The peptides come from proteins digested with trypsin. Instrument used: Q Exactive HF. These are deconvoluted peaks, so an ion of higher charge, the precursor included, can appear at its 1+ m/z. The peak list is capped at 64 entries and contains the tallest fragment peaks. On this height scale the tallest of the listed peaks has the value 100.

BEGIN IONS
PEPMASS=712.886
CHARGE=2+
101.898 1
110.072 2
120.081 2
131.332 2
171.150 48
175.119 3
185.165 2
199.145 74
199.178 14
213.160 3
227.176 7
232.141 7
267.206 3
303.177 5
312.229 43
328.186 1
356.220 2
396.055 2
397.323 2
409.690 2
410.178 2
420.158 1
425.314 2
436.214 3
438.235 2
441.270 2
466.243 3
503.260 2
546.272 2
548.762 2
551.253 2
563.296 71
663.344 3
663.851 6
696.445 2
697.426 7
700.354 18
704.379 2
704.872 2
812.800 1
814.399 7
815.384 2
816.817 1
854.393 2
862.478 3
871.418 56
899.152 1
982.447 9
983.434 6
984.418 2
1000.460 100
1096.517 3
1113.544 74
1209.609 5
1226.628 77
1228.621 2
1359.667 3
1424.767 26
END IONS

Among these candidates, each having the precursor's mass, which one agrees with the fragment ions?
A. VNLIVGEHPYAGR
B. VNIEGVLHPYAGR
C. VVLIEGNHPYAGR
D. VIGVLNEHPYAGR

VVLIEGNHPYAGR, labeled C. How many b and y ions match? 8 for A, 8 for B, 17 for C and 9 for D.

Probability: 99%
Assigned peaks:
ion	m/z
y1	175.119
y2	232.141
y3	303.177
y4	466.243
y5	563.296
y6	700.354
y7	814.399
y8	871.418
y8^2+	436.214
y9	1000.460
y10	1113.544
y11	1226.628
y12^2+	663.344
b2	199.145
b3	312.229
b4	425.314
b8	862.478
y5-NH3	546.272
y8-NH3	854.393
y9-H2O	982.447
y9-NH3	983.434
y10-NH3	1096.517
y10-NH3^2+	548.762
y11-NH3	1209.609
a2	171.150
p-NH3^2+	704.379
p	1424.767
int VL-CO	185.165
int VL	213.160
int LI	227.176
int LIE	356.220
imm. H	110.072